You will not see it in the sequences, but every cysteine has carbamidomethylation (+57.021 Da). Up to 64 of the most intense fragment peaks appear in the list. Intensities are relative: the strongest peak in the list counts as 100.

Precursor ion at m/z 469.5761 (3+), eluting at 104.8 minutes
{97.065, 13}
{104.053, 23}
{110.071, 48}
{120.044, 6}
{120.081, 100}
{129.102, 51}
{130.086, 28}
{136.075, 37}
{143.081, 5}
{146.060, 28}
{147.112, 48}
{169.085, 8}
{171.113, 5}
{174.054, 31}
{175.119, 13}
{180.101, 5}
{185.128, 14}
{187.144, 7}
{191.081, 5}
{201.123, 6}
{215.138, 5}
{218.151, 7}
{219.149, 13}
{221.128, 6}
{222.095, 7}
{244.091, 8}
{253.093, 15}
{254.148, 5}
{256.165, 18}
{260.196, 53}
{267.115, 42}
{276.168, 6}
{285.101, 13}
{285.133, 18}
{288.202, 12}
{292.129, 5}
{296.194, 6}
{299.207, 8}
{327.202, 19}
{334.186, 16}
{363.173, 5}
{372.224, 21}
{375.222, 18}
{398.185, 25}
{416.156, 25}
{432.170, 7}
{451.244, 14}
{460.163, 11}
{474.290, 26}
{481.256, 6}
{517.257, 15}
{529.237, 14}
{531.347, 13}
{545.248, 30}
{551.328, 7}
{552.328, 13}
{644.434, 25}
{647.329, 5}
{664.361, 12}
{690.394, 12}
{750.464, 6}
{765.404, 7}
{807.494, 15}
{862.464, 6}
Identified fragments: 147.112 is y1, 260.196 is y2, 375.222 is y3, 474.290 is y4, 664.361 is y5, 765.404 is y6, 862.464 is y7, 398.185 is b3, 545.248 is b4, 129.102 is y1-H2O, 130.086 is y1-NH3, 334.186 is b3-CH4SO, 481.256 is b4-CH4SO, 363.173 is b6-H2O^2, 517.257 is a4, 432.170 is int. M(ox)HF, 104.053 is Imm-M, 110.071 is Imm-H, 120.081 is Imm-F
Peptide call: IM(ox)HFPTW(kyn)VDLK
Probability correct: 85%
Not ruled out: anything else [15%]
Mods: oxidation on M2 and oxidation to kynurenine on W7; Molecular formula: C66H99N15O17S; Intensity explained: 48%; Bond coverage: 8 of 10; Source protein: ATP-dependent RNA helicase DDX1 (Ddx1, Q91VR5); Location: 422-432; Organism: Mus musculus

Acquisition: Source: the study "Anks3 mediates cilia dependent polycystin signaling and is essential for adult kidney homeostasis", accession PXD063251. The biological material was derived from Mus musculus. The sample: strain: Pkd1 flox/flox; Pax8rtTA; TetOCre; material: primary kidney cell culture; extract: anti-Anks3 immunoprecipitate, 75 kDa gel band. The proteins were cleaved with trypsin. Recorded on Q Exactive Plus.